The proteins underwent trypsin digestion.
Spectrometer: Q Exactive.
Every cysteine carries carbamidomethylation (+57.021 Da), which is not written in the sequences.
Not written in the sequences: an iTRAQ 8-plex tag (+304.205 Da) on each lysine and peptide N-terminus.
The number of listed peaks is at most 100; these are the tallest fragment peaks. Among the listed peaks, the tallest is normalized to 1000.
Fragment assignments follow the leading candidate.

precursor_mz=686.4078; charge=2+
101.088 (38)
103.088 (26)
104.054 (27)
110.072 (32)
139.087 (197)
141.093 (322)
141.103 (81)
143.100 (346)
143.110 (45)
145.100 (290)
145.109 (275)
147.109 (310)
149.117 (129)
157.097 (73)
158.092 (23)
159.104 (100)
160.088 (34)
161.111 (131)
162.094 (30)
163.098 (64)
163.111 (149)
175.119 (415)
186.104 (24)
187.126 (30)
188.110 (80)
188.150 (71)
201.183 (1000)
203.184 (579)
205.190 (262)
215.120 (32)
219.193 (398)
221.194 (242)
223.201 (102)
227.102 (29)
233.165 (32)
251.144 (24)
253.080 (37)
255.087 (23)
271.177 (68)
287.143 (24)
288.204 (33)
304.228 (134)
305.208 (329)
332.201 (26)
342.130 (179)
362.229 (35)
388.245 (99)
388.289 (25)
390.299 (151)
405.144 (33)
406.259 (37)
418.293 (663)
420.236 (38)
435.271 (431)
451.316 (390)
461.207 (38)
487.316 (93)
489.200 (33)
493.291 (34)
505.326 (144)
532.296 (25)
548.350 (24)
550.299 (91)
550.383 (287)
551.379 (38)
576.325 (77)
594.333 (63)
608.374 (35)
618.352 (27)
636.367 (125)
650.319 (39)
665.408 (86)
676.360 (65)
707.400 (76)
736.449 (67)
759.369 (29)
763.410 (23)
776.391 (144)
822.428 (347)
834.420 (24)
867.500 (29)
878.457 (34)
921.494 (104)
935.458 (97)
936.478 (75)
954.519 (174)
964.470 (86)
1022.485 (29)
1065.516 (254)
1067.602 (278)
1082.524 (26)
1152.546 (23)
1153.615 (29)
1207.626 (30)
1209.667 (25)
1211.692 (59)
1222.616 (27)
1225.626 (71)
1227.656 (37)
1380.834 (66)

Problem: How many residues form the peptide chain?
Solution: Its length is 7 residues.

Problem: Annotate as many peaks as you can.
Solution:
y1 +K	451.316
y2 +V	550.383
y3 +D	665.408
y4 +A	736.449
y6 +SM	954.519
b1 +I	418.293
b2 +S	505.326
b3 +M	636.367
b4 +A	707.400
b5 +D	822.428
b6 +V	921.494
b2-H2O	487.316
b3-H2O	618.352
a1	390.299
a3	608.374
int SMAD	405.144
imm. M	104.054
tag ion	305.208

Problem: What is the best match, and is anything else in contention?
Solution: ISMADVK (confident)

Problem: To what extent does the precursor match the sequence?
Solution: Calculated m/z 686.4099 implies an error of -3.1 ppm.

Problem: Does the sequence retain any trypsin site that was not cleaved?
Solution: None present.

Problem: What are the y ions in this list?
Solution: y1, y2, y3, y4 and y6.

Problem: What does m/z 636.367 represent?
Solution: That peak, m/z 636.367, is b3: the first 3 residues (ISM), charge 1+.